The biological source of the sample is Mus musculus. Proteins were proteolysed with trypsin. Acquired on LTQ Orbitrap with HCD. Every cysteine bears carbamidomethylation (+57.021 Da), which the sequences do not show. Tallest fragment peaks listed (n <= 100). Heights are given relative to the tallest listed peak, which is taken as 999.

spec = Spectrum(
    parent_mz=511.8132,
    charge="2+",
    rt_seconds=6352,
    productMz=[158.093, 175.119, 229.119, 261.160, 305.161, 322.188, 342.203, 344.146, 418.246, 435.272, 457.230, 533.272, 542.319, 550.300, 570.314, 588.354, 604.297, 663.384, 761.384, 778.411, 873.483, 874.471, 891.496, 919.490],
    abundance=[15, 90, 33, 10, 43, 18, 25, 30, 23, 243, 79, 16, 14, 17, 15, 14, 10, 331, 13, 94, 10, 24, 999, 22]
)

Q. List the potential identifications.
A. (me2+4)-VLDLDLFR [90%]

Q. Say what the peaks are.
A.
mz,ion
175.119,y1
322.188,y2
435.272,y3
550.300,y4
663.384,y5
778.411,y6
891.496,y7
588.354,b5
158.093,y1-NH3
305.161,y2-NH3
418.246,y3-NH3
533.272,y4-NH3
761.384,y6-NH3
873.483,y7-H2O
874.471,y7-NH3
229.119,int LD
261.160,int LF
342.203,int LDL
344.146,int DLD
457.230,int LDLD

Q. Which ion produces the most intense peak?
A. At m/z 891.496 the ion is y7, which denotes the last 7 residues (LDLDLFR), charge 1+.

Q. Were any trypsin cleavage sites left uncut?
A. None present.